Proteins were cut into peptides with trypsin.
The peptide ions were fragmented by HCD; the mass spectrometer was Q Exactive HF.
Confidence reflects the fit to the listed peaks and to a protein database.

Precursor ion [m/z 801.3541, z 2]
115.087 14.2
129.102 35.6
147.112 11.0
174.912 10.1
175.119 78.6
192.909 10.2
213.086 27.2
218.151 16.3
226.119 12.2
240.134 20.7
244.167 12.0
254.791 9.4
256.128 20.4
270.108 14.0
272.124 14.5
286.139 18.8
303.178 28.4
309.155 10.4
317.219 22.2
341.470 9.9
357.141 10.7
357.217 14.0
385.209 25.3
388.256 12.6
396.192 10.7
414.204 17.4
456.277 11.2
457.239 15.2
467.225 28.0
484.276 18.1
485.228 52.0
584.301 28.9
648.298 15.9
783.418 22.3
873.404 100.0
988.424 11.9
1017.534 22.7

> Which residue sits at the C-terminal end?
It is arginine (R).

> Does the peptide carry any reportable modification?
Nope.

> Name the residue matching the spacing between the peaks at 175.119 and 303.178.
Here the gap is 128.059, a match for glutamine (Q) with its residue mass of 128.059.

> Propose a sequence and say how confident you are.
PDGSEKDPQSEEQR (confidence 0.99)

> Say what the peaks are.
- 175.119: y1
- 213.086: b2
- 270.108: b3
- 303.178: y2
- 357.141: b4
- 414.204: y3-H2O
- 648.298: y5
- 873.404: y7
- 988.424: y8